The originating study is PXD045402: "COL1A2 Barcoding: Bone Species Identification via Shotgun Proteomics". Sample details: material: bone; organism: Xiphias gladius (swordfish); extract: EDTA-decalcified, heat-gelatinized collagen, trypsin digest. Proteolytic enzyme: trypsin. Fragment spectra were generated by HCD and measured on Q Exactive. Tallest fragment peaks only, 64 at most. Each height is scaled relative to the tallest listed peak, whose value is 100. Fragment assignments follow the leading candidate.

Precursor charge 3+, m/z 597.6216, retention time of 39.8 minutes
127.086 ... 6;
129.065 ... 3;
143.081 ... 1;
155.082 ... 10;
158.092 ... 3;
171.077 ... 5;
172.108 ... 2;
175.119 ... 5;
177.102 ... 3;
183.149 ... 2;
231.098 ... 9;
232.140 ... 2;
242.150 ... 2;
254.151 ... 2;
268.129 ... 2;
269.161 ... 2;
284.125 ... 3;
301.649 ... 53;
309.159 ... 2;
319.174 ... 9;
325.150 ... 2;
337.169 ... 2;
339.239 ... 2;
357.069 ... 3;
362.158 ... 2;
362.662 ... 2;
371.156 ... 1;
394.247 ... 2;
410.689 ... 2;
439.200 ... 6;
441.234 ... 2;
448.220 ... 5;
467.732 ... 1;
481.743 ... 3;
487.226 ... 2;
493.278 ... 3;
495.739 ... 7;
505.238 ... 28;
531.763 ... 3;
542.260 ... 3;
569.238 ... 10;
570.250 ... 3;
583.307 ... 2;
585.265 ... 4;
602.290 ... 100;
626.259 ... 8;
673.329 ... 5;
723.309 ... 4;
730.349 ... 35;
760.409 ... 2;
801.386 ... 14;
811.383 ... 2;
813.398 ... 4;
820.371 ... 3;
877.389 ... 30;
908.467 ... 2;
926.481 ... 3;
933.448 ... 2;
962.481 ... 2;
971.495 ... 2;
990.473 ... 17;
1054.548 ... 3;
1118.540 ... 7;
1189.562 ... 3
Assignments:
175.119  y1+
232.140  y2+
319.174  y3+
448.220  y4+
505.238  y5+
602.290  y6+
301.649  y6++
673.329  y7+
337.169  y7++
730.349  y8+
801.386  y9+
971.495  y11+
583.307  y13++
155.082  b2+
268.129  b3+
325.150  b4+
569.238  b6+
626.259  b7+
723.309  b8+
820.371  b9+
877.389  b10+
990.473  b11+
1118.540  b13+
1189.562  b14+
158.092  y1-NH3+
487.226  y5-H2O+
585.265  y6-NH3+
127.086  a2+
962.481  a11+
129.065  internal AG
143.081  internal P[Oxidation]G-CO
171.077  internal P[Oxidation]G
242.150  internal GLA
284.125  internal PGE
309.159  internal GPPG
371.156  internal PGES
493.278  internal PPGLAG
Potential peptides:
- GPP[Oxidation]GPM[Oxidation]GPPGLAGAPGESGR - 45%
- GPP[Oxidation]GP[Oxidation]MGPPGLAGAPGESGR - 20%
Neutral mass: 1789.843 Da